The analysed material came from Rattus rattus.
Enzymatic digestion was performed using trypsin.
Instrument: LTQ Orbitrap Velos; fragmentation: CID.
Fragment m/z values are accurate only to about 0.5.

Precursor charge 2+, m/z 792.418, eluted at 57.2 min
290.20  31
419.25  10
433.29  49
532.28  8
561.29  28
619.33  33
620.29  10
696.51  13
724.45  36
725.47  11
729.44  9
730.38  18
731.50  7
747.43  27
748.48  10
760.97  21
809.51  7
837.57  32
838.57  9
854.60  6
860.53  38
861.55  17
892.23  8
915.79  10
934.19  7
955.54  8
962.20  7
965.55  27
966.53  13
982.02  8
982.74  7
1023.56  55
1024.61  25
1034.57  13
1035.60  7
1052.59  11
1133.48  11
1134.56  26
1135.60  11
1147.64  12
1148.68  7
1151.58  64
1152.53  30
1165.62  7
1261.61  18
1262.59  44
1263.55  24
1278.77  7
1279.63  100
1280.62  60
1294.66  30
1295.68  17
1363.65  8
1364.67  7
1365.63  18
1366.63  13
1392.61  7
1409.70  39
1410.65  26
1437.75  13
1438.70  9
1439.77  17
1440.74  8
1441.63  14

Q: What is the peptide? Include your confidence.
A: {"(itraq8)-QQYLQSIEDR": "99%"}

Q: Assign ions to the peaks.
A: 290.20 -> y2 +DR, 419.25 -> y3 +E, 532.28 -> y4 +I, 619.33 -> y5 +S, 747.43 -> y6 +Q, 860.53 -> y7 +L, 1023.56 -> y8 +Y, 1151.58 -> y9 +Q, 433.29 -> b1 +(itraq8)-Q, 561.29 -> b2 +Q, 724.45 -> b3 +Y, 837.57 -> b4 +L, 965.55 -> b5 +Q, 1052.59 -> b6 +S, 1165.62 -> b7 +I, 1294.66 -> b8 +E, 1409.70 -> b9 +D, 729.44 -> y6-H2O, 730.38 -> y6-NH3, 1134.56 -> y9-NH3, 1034.57 -> b6-H2O, 1147.64 -> b7-H2O, 1392.61 -> b9-NH3, 696.51 -> a3, 809.51 -> a4, 620.29 -> y5 isotope, 725.47 -> b3 isotope, 731.50 -> y6-NH3 isotope, 748.48 -> y6 isotope, 838.57 -> b4 isotope, 861.55 -> y7 isotope, 966.53 -> b5 isotope, 1024.61 -> y8 isotope, 1135.60 -> y9-NH3 isotope, 1152.53 -> y9 isotope, 1295.68 -> b8 isotope, 1410.65 -> b9 isotope

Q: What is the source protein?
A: Succinate dehydrogenase [ubiquinone] iron-sulfur subunit, mitochondrial (Sdhb, P21913, Rattus norvegicus), residues 170 to 179; number of other genes with the same peptide: 1.

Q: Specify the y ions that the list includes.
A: y2, y3, y4, y5, y6, y7, y8 and y9.

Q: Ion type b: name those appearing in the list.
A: b1, b2, b3, b4, b5, b6, b7, b8 and b9.

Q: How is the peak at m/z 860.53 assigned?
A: The ion y7 gives the peak at m/z 860.53; it corresponds to the last 7 residues (LQSIEDR), charge 1+.